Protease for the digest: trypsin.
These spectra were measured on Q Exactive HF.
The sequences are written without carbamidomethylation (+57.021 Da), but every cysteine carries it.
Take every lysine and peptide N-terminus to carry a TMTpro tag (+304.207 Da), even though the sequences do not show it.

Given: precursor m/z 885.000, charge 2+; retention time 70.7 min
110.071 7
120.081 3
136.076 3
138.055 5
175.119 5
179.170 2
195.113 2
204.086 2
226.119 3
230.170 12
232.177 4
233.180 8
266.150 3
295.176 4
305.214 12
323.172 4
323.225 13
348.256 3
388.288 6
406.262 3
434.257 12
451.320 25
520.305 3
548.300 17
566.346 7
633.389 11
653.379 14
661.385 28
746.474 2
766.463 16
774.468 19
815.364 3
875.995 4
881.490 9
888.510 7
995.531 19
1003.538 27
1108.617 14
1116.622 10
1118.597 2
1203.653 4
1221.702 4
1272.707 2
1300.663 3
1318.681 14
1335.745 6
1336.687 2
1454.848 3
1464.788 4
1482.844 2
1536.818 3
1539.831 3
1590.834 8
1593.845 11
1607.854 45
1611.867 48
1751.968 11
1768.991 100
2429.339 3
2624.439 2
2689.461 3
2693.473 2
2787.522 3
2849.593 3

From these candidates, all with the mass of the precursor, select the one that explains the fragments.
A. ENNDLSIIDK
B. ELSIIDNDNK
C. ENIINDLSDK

C, sequence ENIINDLSDK. Matched b and y ions: 8 for A, 4 for B and 18 for C.

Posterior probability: 99%
Explained peaks:
prec 1768.991
b3 661.385
b6 1003.538
y1 451.320
b4 774.468
y6 995.531
b2 548.300
y4 766.463
b9 1318.681
y3 653.379
y7 1108.617
b1 434.257
tag ion 305.214
a3 633.389
b7 1116.622
y5 881.490
b5 888.510
y2 566.346
y9 1335.745
b8 1203.653
prec-H2O 2+ 875.995
y8 1221.702
a1 406.262
b9-H2O 1300.663
a2 520.305
a4 746.474